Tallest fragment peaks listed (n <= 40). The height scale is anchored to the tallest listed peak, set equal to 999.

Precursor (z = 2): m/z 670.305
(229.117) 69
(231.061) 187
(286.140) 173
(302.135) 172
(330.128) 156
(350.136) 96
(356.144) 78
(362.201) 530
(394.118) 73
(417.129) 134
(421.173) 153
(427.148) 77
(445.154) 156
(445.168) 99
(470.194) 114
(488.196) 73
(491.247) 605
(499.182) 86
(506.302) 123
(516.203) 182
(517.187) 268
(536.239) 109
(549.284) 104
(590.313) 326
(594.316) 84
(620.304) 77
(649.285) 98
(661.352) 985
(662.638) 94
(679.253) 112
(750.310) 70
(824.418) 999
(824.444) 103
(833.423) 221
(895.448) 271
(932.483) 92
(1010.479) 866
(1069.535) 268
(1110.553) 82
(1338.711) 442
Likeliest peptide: DDVDAYAVESQK
Estimated confidence: very strong, 99%
Modifications: none
Formula: C56H86N14O24
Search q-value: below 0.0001
Protein match: 3-ketoacyl-CoA thiolase (CCNA_00075, A0A0H3C565)
Protein positions: 164-175
Residues whose order the peaks leave open: S10-K12
Ion assignments:
(229.117) 69 = internal VE
(231.061) 187 = b2
(286.140) 173 = internal VDA
(302.135) 172 = a3
(330.128) 156 = b3
(350.136) 96 = internal DAY
(356.144) 78 = unknown
(362.201) 530 = y3
(394.118) 73 = unknown
(417.129) 134 = unknown
(421.173) 153 = internal DAYA
(427.148) 77 = b4-H2O
(445.154) 156 = b4
(445.168) 99 = unknown
(470.194) 114 = unknown
(488.196) 73 = a5
(491.247) 605 = y4
(499.182) 86 = unknown
(506.302) 123 = unknown
(516.203) 182 = b5
(517.187) 268 = unknown
(536.239) 109 = unknown
(549.284) 104 = unknown
(590.313) 326 = y5
(594.316) 84 = unknown
(620.304) 77 = unknown
(649.285) 98 = unknown
(661.352) 985 = y6
(662.638) 94 = unknown
(679.253) 112 = b6
(750.310) 70 = unknown
(824.418) 999 = y7
(824.444) 103 = unknown
(833.423) 221 = unknown
(895.448) 271 = y8
(932.483) 92 = unknown
(1010.479) 866 = y9
(1069.535) 268 = unknown
(1110.553) 82 = unknown
(1338.711) 442 = unknown

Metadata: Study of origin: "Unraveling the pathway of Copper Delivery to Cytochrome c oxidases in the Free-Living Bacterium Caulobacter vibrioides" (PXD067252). The analysed material came from Caulobacter vibrioides NA1000. Sample details: strain: NA1000; material: whole cells. Digestion protease: trypsin. Mass spectrometer: timsTOF Pro.